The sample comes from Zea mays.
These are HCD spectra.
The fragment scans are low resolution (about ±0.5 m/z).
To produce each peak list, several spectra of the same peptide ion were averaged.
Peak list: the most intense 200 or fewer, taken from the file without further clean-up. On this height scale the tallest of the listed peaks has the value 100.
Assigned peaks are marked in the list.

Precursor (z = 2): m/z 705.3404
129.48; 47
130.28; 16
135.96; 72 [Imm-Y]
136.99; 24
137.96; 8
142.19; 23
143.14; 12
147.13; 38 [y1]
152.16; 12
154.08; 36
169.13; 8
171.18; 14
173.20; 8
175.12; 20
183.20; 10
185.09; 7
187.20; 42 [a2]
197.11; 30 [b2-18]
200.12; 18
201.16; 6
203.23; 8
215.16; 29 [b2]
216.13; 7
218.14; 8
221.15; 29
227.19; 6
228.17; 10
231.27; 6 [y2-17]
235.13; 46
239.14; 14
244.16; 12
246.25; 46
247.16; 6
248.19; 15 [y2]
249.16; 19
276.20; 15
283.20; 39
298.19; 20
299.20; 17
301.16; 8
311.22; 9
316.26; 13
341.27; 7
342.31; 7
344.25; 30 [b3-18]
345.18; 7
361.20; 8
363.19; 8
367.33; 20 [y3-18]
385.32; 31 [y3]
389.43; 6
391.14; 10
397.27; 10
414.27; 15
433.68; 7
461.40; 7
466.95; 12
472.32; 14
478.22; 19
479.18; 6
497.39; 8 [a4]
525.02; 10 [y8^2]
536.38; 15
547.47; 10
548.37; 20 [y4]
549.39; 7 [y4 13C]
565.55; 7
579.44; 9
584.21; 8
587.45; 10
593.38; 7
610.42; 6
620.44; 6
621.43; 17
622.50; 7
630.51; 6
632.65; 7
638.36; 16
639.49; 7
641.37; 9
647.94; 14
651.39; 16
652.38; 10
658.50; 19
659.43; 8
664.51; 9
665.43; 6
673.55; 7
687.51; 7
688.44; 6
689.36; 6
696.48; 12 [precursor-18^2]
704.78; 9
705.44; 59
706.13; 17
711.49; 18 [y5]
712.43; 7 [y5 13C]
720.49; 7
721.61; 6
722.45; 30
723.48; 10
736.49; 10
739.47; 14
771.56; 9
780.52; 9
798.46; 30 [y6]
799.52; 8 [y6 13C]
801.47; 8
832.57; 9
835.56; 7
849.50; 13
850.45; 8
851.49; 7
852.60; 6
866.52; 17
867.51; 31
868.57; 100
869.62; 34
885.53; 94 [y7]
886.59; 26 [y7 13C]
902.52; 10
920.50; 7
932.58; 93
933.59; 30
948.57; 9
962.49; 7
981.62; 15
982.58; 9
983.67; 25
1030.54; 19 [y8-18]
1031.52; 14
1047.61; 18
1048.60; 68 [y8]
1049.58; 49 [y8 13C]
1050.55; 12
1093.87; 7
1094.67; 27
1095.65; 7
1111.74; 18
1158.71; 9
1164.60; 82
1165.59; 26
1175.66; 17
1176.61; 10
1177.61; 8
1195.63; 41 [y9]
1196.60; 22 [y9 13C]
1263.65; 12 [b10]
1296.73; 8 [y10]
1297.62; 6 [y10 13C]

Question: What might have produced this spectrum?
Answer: LTFYSSYYHTK [99%]